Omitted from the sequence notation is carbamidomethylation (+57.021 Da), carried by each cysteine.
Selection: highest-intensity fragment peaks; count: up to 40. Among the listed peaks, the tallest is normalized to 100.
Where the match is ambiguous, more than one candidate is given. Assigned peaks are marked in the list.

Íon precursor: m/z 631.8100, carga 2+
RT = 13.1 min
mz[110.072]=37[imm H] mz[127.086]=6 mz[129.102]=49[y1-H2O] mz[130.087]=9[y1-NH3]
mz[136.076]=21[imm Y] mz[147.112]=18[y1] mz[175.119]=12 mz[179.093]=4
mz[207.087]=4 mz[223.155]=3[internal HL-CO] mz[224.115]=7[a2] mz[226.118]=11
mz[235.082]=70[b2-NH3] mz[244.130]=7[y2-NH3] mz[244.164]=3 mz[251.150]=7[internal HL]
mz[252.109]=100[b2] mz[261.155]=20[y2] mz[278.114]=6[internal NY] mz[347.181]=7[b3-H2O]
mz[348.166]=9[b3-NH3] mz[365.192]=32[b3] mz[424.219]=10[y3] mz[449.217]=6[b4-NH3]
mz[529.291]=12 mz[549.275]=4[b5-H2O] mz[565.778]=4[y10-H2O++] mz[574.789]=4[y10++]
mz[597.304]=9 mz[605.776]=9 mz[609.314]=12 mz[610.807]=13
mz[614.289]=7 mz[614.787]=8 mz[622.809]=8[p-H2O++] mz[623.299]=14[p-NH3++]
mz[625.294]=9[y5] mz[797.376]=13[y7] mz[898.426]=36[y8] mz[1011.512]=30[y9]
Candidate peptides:
1. NHLTTASNYNK (very strong, 99%)
Formula: C53H83N17O19 | Calculated mass: 1261.6051 Da | Matched intensity: 83% | Backbone bonds with an ion: 8 of 10 | Measured neutral mass: 1261.605 Da

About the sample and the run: The sample comes from Homo sapiens. Sample conditions: strain: LoVo. The protein sample was treated with trypsin for digestion. How were the ions fragmented? By HCD.